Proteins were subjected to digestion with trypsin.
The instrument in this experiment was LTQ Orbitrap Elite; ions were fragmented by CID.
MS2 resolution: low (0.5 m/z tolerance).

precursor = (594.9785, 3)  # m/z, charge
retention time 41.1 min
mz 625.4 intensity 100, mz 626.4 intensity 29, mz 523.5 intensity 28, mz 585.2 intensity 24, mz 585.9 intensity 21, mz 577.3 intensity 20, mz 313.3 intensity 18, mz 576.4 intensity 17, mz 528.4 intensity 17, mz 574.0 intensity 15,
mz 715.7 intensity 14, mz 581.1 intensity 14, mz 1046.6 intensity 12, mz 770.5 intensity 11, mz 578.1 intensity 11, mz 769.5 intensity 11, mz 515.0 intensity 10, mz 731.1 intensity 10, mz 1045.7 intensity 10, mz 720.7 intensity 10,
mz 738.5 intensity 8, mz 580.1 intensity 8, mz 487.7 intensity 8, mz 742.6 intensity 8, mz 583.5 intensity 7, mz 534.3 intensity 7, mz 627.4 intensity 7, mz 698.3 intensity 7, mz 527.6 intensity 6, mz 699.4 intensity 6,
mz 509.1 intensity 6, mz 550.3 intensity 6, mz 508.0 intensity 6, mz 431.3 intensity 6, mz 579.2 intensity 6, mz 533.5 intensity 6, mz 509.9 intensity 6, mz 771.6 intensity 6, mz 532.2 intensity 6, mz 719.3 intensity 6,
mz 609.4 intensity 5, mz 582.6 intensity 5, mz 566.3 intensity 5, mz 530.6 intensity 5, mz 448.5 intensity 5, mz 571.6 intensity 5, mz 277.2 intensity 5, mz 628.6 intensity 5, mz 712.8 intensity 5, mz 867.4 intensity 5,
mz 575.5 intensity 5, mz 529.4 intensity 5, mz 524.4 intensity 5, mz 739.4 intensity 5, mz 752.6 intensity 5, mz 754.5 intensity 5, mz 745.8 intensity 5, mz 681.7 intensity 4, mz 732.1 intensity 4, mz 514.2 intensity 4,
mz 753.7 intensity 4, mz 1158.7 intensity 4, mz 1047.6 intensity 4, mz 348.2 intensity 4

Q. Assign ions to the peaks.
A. {"y_3 +HM(+15.99)K": 431.3, "y_5 +PP": 625.4, "y_5 2+": 313.3, "y_6 +I": 738.5, "y_7 +E": 867.4, "y_8 2+ +F": 508.0, "y_13 2+": 742.6, "b_6": 585.2, "b_7 +L": 698.3, "b_8 +A": 769.5, "b_10 +FE": 1045.7, "b_10 2+": 523.5, "b_11 +I": 1158.7, "b_11 2+": 580.1, "y_2-NH3": 277.2, "y_4 or b_5": 528.4, "y_5 isotope": 626.4, "y_6 isotope": 739.4}

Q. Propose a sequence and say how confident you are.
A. NGKDLGLAFEIPPHM(+15.99)K (98%)

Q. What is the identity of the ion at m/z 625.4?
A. m/z 625.4 corresponds to y_5, i.e. the last 5 residues (PPHMK), charge 1+.

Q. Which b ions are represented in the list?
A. b6, b7, b8, b10 and b11.

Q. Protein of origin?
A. ATP-dependent RNA helicase DDX1 (DDX1, Q92499), residues 208 to 223.